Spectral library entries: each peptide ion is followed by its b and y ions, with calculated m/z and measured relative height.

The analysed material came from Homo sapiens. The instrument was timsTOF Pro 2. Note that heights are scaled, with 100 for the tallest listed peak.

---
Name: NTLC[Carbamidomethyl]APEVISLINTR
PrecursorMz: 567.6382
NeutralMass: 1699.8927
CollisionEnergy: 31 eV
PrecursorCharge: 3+
mz: [408.751, 503.294, 560.250, 616.378, 703.410, 786.345]
ab: [35, 23, 30, 37, 100, 38]
assignment: ["y7++", "y4", "b5", "y5", "y6", "b7"]

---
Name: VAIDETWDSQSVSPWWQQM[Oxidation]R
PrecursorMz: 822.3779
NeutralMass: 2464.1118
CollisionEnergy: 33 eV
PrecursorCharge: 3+
mz: [450.213, 524.245, 528.266, 567.761, 578.271, 617.295, 629.314, 724.841, 764.351, 815.393, 930.420, 950.430, 1017.452, 1047.483, 1134.515, 1232.543, 1233.583]
ab: [70, 88, 52, 85, 71, 73, 21, 100, 77, 34, 28, 48, 43, 69, 31, 50, 21]
assignment: ["y3", "y7++", "b5", "y8++", "y4", "y9++", "b6", "y11++", "y5", "b7", "b8", "y6", "b9", "y7", "y8", "b11", "y9"]

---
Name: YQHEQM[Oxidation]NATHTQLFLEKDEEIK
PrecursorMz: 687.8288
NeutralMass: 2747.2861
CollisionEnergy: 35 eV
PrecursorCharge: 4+
mz: [381.206, 429.188, 518.282, 632.345, 633.309, 679.283, 761.404, 890.447, 929.931, 1003.531, 1160.560]
ab: [71, 55, 100, 5, 37, 84, 48, 25, 33, 23, 19]
assignment: ["y6++", "b3", "y4", "y10++", "y5", "b11++", "y6", "y7", "b15++", "y8", "y19++"]

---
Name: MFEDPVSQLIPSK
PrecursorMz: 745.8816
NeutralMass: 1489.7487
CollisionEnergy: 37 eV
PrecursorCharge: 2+
mz: [408.159, 444.282, 871.525, 968.578, 1047.482, 1083.604, 1212.647]
ab: [95, 67, 55, 49, 100, 83, 23]
assignment: ["b3", "y4", "y8", "y9", "b9", "y10", "y11"]

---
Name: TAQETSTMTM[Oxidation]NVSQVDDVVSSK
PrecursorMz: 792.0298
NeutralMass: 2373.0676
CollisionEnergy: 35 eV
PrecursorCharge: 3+
mz: [301.151, 321.177, 420.245, 719.321, 749.368, 762.864, 848.436, 878.908, 951.409, 976.495, 1063.527, 1311.556]
ab: [58, 100, 88, 23, 90, 77, 51, 66, 46, 82, 47, 35]
assignment: ["b3", "y3", "y4", "b7", "y7", "y14++", "y8", "y16++", "b9", "y9", "y10", "b12"]